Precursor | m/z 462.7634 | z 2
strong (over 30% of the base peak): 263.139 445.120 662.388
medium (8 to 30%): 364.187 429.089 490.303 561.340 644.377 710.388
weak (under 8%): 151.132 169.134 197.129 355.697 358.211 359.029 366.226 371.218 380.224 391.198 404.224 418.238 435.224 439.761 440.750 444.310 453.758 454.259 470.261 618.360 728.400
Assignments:
- y2, 263.139
- y3, 364.187
- y4, 435.224
- y7, 728.400
- b2, 197.129
- b5, 490.303
- b6, 561.340
- b7, 662.388
- y7-H2O, 710.388
- b7-H2O, 644.377
- a2, 169.134
- parent-H2O 2+, 453.758
- parent-H2O 2+ M+1, 454.259
Leading candidate: VPPPVATPF
ID confidence: very high
PTMs: none; Elemental formula: C46H69N9O11; Precursor mass error: +0.6 ppm; Share of listed intensity explained: 66%; Bond coverage: 4 of 8; From protein: Zyxin (ZYX, Q15942); Location: 173-181; Organism: Homo sapiens

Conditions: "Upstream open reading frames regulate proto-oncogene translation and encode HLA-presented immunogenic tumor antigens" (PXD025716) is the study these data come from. The sample is from Homo sapiens. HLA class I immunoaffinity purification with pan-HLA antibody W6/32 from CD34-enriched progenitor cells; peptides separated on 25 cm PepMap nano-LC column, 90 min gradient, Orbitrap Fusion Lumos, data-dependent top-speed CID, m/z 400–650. The sample: material: CD34-enriched hematopoietic progenitor cells from mobilized blood; clinical group: benign (no hematological malignancy); extract: HLA class I peptides (W6/32 immunoaffinity); method: nano-LC-MS/MS, Orbitrap Fusion Lumos, CID, positive. The peptides went into the measurement without being digested by a protease. The technique used to fragment the peptides was CID.